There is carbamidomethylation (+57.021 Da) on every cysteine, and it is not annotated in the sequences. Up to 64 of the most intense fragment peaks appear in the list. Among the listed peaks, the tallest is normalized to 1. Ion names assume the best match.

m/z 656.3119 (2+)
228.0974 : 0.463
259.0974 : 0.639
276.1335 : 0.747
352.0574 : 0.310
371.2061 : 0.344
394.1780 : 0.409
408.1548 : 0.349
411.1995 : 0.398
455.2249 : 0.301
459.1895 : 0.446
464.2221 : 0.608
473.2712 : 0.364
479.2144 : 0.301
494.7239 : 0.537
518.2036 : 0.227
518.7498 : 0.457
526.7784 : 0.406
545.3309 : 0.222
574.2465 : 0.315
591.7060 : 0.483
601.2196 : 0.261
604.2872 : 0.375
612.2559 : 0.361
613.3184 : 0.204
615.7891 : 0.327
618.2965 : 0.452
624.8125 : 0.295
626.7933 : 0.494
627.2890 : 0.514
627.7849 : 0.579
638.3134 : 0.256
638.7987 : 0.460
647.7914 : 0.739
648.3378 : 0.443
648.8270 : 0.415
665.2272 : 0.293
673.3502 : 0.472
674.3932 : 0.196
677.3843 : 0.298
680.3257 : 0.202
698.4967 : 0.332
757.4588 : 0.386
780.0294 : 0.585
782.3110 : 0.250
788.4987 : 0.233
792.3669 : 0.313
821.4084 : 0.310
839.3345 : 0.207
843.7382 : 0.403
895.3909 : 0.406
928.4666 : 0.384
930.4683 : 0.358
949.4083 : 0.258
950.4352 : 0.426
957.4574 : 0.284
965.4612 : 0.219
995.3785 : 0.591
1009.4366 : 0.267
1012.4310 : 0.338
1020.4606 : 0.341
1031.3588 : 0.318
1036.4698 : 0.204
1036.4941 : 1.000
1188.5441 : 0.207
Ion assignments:
b2	276.1335
y8++	518.7498
y4	545.3309
b9-H2O++	574.2465
precursor-NH3++	647.7914
y5	674.3932
y7	965.4612
y8	1036.4941
Rank 1: FQACMEEIRK - probable, 90%
Formula: C55H90N16O17S2; Monoisotopic mass: 1310.6111 Da; Protein match: 3-keto-5-aminohexanoate cleavage protein (NEF87_002601, A0ABY6HS27); Location: 63-72; Species: Candidatus Lokiarchaeum; Order not fixed by the main ion series: F1-Q2, C4-M5, E7-K10

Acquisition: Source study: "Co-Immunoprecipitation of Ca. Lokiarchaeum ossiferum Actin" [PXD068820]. Sampled organism(s): Candidatus Lokiarchaeum ossiferum. The study asks which proteins interact with the archaeal actin homologue (Lokiactin) in the Asgard archaeon Candidatus Lokiarchaeum ossiferum, as part of work on actin-dependent protrusion dynamics and crawling motility. Formaldehyde-crosslinked enrichment cultures were lysed, and Lokiactin complexes were immunoprecipitated with an anti-Lokiactin antibody, with IgG beads as the negative control, in replicate pull-downs. Conditions of this sample: material: formaldehyde-crosslinked cell lysate; treatment: anti-Lokiactin antibody pull-down; extract: immunoprecipitation, on-bead digest. Digestion of the proteins employed trypsin. These spectra were measured on timsTOF HT.